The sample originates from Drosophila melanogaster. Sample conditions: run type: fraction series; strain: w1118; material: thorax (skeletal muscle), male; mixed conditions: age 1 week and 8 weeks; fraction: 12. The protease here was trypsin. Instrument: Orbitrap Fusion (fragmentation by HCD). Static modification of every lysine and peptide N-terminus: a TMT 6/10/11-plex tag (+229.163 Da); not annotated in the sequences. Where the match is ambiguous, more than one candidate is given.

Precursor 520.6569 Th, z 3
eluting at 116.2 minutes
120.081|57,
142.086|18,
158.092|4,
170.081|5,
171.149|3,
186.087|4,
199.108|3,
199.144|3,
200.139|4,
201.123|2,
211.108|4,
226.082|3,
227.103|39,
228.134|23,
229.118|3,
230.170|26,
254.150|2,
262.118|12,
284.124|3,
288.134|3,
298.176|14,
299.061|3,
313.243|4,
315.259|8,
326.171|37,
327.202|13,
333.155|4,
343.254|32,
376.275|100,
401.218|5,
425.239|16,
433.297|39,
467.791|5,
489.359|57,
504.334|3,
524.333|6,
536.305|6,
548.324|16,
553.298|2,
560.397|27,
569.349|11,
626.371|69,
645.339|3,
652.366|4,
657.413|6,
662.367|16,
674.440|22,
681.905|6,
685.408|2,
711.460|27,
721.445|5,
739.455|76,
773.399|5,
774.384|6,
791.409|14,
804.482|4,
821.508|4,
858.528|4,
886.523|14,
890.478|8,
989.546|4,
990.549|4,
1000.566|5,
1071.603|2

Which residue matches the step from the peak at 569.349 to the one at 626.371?
Observed difference: 57.022. Matching residue: glycine (G). Residue mass: 57.021.

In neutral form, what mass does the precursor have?
The calculation (m/z − 1.00728) × 3 returns 1558.949 Da.

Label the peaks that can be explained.
y1 +K: 376.275
y2 +I: 489.359
y3 +A: 560.397
y4 +N: 674.440
y5 +F: 821.508
b1 +L: 343.254
b3 +PE: 569.349
b4 +G: 626.371
b5 +L: 739.455
b6 +F: 886.523
b7 +N: 1000.566
b8 +A: 1071.603
y4-NH3: 657.413
y5-NH3: 804.482
b5-H2O: 721.445
a1: 315.259
a5: 711.460
a6: 858.528
internal NA-CO: 158.092
internal NA: 186.087
internal PE-CO: 199.108
internal PE: 227.103
internal FN: 262.118
internal PEG: 284.124
internal FNA: 333.155
Imm-F: 120.081
whole tag: 230.170

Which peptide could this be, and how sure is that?
LPEGLFNAIK
Reliability: almost certain, 99%

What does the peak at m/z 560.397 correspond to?
m/z 560.397 = y3; the last 3 residues (AIK), charge 1+.

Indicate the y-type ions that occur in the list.
y1, y2, y3, y4 and y5.

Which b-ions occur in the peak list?
b1, b3, b4, b5, b6, b7 and b8.